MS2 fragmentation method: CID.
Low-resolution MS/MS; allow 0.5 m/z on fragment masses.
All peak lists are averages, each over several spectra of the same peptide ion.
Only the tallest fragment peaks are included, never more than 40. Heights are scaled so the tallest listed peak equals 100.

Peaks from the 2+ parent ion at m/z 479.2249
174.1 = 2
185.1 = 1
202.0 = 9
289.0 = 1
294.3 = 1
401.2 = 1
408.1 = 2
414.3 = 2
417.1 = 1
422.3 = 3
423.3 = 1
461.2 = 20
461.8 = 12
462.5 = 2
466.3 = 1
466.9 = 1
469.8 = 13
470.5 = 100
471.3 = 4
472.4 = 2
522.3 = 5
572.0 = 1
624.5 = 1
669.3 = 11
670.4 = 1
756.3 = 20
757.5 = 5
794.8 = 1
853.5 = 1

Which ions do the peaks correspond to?
202.0 = b2, 408.1 = y3, 422.3 = y7²⁺, 470.5 = precursor-H2O²⁺, 522.3 = y4, 669.3 = y5, 670.4 = y5 iso1, 756.3 = y6, 757.5 = y6 iso1

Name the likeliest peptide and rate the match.
NSSFNNFK
Posterior probability: 0.99

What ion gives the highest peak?
Ion: precursor-H2O²⁺. m/z: 470.5. Corresponds to the whole peptide after loss of water.